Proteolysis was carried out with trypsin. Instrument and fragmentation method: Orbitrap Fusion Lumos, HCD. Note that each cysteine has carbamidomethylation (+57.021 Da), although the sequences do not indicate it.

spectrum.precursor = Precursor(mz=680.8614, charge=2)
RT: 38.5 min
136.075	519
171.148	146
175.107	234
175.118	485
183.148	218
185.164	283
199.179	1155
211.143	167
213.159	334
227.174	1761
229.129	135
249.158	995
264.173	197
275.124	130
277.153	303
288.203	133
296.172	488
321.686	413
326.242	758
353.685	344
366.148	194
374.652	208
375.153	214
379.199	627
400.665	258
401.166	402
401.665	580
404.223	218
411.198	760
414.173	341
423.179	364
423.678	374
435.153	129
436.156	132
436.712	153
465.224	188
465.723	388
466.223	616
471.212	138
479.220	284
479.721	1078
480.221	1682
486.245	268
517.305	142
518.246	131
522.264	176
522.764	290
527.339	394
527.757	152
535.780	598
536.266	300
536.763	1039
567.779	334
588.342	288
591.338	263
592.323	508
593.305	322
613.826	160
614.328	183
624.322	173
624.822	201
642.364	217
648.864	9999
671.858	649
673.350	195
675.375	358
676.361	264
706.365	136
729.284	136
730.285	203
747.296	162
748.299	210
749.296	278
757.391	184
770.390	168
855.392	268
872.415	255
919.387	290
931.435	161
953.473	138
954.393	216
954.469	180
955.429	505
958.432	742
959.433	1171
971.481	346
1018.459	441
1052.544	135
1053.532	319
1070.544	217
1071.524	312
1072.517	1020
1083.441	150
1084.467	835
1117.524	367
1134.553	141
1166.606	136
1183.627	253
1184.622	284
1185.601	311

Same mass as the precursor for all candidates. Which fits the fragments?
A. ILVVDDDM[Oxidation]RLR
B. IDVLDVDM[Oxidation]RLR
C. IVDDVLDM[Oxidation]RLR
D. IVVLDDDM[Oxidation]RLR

Option A: ILVVDDDM[Oxidation]RLR.

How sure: near certain, 99%
Ions assigned:
parent-CH4SO++	648.864
b2+	227.174
a2+	199.179
y6++	411.198
b3+	326.242
parent-H2O++	671.858
y6-CH4SO++	379.199
y9-CH4SO++	535.780
y10-CH4SO++	592.323
y1+	175.118
y8-NH3+	1018.459
y5-CH4SO++	321.686
y4-CH4SO+	527.339
y9-NH3+	1117.524
y8-CH4SO+	971.481
y5++	353.685
y9++	567.779
y7-NH3+	919.387
y8-CH4SO++	486.245
y4+	591.338
y7-CH4SO+	872.415
y5-CH4SO+	642.364
y10++ isotope	624.822
y6-CH4SO+	757.391
y10++	624.322
b7+	770.390
y9+	1134.553
y5+	706.365
y2+	288.203
y8++	518.246